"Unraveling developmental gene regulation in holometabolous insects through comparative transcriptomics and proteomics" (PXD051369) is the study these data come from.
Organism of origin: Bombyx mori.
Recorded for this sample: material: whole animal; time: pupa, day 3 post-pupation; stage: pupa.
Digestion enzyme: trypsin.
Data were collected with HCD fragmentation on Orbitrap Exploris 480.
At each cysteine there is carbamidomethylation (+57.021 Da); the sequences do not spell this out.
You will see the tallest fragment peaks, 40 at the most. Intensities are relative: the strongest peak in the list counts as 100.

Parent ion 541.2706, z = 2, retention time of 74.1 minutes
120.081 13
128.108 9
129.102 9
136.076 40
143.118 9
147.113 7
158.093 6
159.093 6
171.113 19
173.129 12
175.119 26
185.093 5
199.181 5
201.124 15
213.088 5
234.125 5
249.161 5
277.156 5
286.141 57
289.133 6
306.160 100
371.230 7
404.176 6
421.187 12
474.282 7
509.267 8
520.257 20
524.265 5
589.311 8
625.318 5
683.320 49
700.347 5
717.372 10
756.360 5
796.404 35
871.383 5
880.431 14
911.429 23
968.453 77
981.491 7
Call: IGDLYVDMR
Probability: 99%
Mods: none
Elemental formula: C47H76N12O15S
Theoretical neutral mass: 1080.5274 Da
Intensity explained: 73%
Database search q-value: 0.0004
Precursor neutral mass: 1080.527 Da
Ion assignments: 136.08 (immonium Y) | 143.12 (a2) | 158.09 (y1-NH3) | 171.11 (b2) | 175.12 (y1) | 249.16 (internal LY-CO) | 277.16 (internal LY) | 286.14 (b3) | 289.13 (y2-NH3) | 306.16 (y2) | 421.19 (y3) | 520.26 (y4) | 683.32 (y5) | 796.40 (y6) | 911.43 (y7) | 968.45 (y8)